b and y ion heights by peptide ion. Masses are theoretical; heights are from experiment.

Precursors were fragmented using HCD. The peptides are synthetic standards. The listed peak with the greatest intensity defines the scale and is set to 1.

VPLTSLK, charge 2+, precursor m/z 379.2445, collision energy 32
```text
147.113 / 0.26 "y1"
197.128 / 0.08 "b2"
260.197 / 0.14 "y2"
310.213 / 0.01 "b3"
329.710 / 1.00 "y6++"
347.229 / 0.22 "y3"
411.260 / 0.01 "b4"
448.277 / 0.71 "y4"
498.292 / 0.01 "b5"
561.361 / 0.69 "y5"
658.413 / 0.52 "y6"
```

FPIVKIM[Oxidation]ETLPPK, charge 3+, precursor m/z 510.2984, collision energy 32
```text
147.113 / 0.14 "y1"
171.113 / 0.01 "y3++"
244.166 / 0.35 "y2"
245.128 / 0.17 "b2"
341.218 / 1.00 "y3"
358.213 / 0.02 "b3"
457.281 / 0.01 "b4"
472.760 / 0.02 "y8++"
536.807 / 0.35 "y9++"
538.296 / 0.05 "b9++"
555.350 / 0.05 "y5"
586.341 / 0.69 "y10++"
594.839 / 0.04 "b10++"
642.883 / 0.54 "y11++"
684.393 / 0.10 "y6"
691.410 / 0.34 "y12++"
944.512 / 0.26 "y8"
1072.607 / 0.09 "y9"
1171.676 / 0.05 "y10"
```

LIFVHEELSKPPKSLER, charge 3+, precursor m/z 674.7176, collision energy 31
```text
175.119 / 0.46 "y1"
227.175 / 0.49 "b2"
365.216 / 0.15 "y6++"
374.244 / 0.20 "b3"
413.743 / 0.81 "y7++"
477.790 / 0.05 "y8++"
504.278 / 0.07 "y4"
610.371 / 0.07 "b5"
706.891 / 0.22 "y12++"
729.425 / 0.48 "y6"
775.420 / 0.61 "y13++"
824.954 / 0.14 "y14++"
826.478 / 1.00 "y7"
868.456 / 0.21 "b7"
898.489 / 0.51 "y15++"
954.573 / 0.09 "y8"
1041.605 / 0.11 "y9"
1068.572 / 0.05 "b9"
1154.689 / 0.08 "y10"
```

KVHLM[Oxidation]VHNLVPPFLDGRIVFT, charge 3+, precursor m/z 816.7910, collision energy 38
```text
120.066 / 0.14 "y1"
228.171 / 0.07 "b2"
267.134 / 0.14 "y2"
365.230 / 0.08 "b3"
431.242 / 0.40 "b7++"
478.314 / 0.07 "b4"
488.263 / 1.00 "b8++"
544.805 / 0.32 "b9++"
582.824 / 0.09 "y10++"
625.349 / 0.09 "b5"
631.351 / 0.46 "y11++"
692.409 / 0.67 "y6"
724.417 / 0.14 "b6"
807.436 / 0.25 "y7"
861.476 / 0.13 "b7"
920.520 / 0.22 "y8"
975.519 / 0.06 "b8"
1067.588 / 0.29 "y9"
1088.603 / 0.08 "b9"
1160.635 / 0.09 "y20++"
1164.641 / 0.49 "y10"
1187.672 / 0.07 "b10"
1261.694 / 0.74 "y11"
```

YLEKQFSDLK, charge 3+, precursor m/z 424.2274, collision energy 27
```text
147.113 / 0.29 "y1"
231.632 / 0.01 "y4++"
260.197 / 1.00 "y2"
277.155 / 0.19 "b2"
305.166 / 0.02 "y5++"
331.679 / 0.01 "b5++"
369.195 / 0.02 "y6++"
375.224 / 0.08 "y3"
405.213 / 0.01 "b6++"
406.197 / 0.03 "b3"
433.243 / 0.26 "y7++"
462.256 / 0.28 "y4"
497.764 / 0.39 "y8++"
506.243 / 0.02 "b8++"
534.292 / 0.04 "b4"
554.306 / 0.75 "y9++"
609.324 / 0.35 "y5"
662.351 / 0.05 "b5"
737.383 / 0.27 "y6"
809.419 / 0.01 "b6"
865.478 / 0.13 "y7"
994.520 / 0.04 "y8"
1011.478 / 0.01 "b8"
```

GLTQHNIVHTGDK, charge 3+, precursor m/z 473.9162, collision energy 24
```text
147.113 / 0.17 "y1"
171.113 / 0.18 "b2"
272.160 / 0.05 "b3"
279.138 / 0.12 "y5++"
319.161 / 0.04 "y3"
328.672 / 0.04 "y6++"
382.706 / 0.05 "b7++"
420.209 / 0.13 "y4"
442.235 / 0.06 "y8++"
500.770 / 0.05 "b9++"
510.765 / 0.35 "y9++"
557.268 / 0.27 "y5"
574.794 / 0.09 "y10++"
625.318 / 1.00 "y11++"
637.318 / 0.15 "b12++"
656.336 / 0.11 "y6"
764.405 / 0.08 "b7"
863.473 / 0.06 "b8"
883.463 / 0.06 "y8"
```

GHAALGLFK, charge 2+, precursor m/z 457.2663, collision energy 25
```text
147.113 / 0.51 "y1"
195.088 / 0.88 "b2"
266.125 / 0.19 "b3"
294.181 / 0.22 "y2"
337.162 / 0.09 "b4"
428.756 / 0.32 "y8++"
464.287 / 0.10 "y4"
507.267 / 0.11 "b6"
577.371 / 0.08 "y5"
620.352 / 0.26 "b7"
648.408 / 0.32 "y6"
719.445 / 1.00 "y7"
767.420 / 0.14 "b8"
```